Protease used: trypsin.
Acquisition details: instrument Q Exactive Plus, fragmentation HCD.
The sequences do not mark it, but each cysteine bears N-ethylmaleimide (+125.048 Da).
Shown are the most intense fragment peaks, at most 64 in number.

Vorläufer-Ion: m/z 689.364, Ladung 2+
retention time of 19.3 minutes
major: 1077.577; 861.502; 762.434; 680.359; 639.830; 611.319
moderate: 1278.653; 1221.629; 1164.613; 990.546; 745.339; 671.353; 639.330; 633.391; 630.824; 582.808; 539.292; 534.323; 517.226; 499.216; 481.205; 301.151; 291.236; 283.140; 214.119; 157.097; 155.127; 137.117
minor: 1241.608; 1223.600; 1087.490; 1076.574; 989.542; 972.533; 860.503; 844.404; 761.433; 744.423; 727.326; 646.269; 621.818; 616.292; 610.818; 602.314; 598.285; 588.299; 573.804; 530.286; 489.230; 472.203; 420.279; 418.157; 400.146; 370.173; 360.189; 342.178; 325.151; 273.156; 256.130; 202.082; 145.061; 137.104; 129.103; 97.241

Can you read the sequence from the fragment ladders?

For precursor m/z 689.364 and charge 2+: neutral mass 1376.713 Da.

y ions: C-terminus first, starting mass water plus a proton (19.018):
y1 155.127: +136.109 = K(+8.01)
y2 291.236: +136.109 = K(+8.01)
y3 420.279: +129.043 = E
y4 534.323: +114.044 = N
y5 633.391: +99.068 = V
y6 762.434: +129.043 = E
y7 861.502: +99.068 = V
y8 990.546: +129.044 = E
y9 1077.577: +87.031 = S
y10 1164.613: +87.036 = S
y11 1221.629: +57.016 = G
y12 1278.653: +57.024 = G
Step from the final y ion to the whole peptide (MH+): 99.07 = V

Reading the b ions from the N-terminus, with a proton (1.007) as the start:
b(n) 157.097: +156.090 = a gap, perhaps R, or G + V
b(n) 214.119: +57.022 = G
b(n) 301.151: +87.032 = S
b(n) 517.226: +216.075 = a gap, perhaps D + T, or E + S
b(n) 616.292: +99.066 = V
b(n) 745.339: +129.047 = E
b(n) 844.404: +99.065 = V
b(n) 1087.490: +243.086 = a gap, perhaps D + Q, or E + N, or G + W
b(n) 1223.600: +136.110 = K(+8.01)
From the end of the b ladder to the whole peptide (MH+, less water): 136.11 = K(+8.01)

The spectrum is assigned to VGGSSEVEVNEK(+8)K(+8), calculated mass 1376.712 Da.

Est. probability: 0.99
Peaks accounted for: 129.10 (a2); 137.12 (y1-H2O); 145.06 (int(GS)); 155.13 (y1); 157.10 (b2); 202.08 (int(GGS)); 214.12 (b3); 273.16 (a4); 283.14 (b4-H2O); 291.24 (y2); 301.15 (b4); 370.17 (b5-H2O); 420.28 (y3); 472.20 (int(EVNE)); 489.23 (a6); 499.22 (b6-H2O); 517.23 (b6); 530.29 (y9-H2O^2+); 534.32 (y4); 539.29 (y9^2+); 573.80 (y10-H2O^2+); 582.81 (y10^2+); 588.30 (a7); 598.29 (b7-H2O); 602.31 (y11-H2O^2+); 611.32 (y11^2+); 616.29 (b7); 630.82 (y12-H2O^2+); 633.39 (y5); 639.83 (y12^2+); 680.36 (parent-H2O^2+); 727.33 (b8-H2O); 744.42 (y6-H2O); 745.34 (b8); 762.43 (y6); 844.40 (b9); 861.50 (y7); 972.53 (y8-H2O); 990.55 (y8); 1077.58 (y9); 1087.49 (b11); 1164.61 (y10); 1221.63 (y11); 1223.60 (b12); 1278.65 (y12)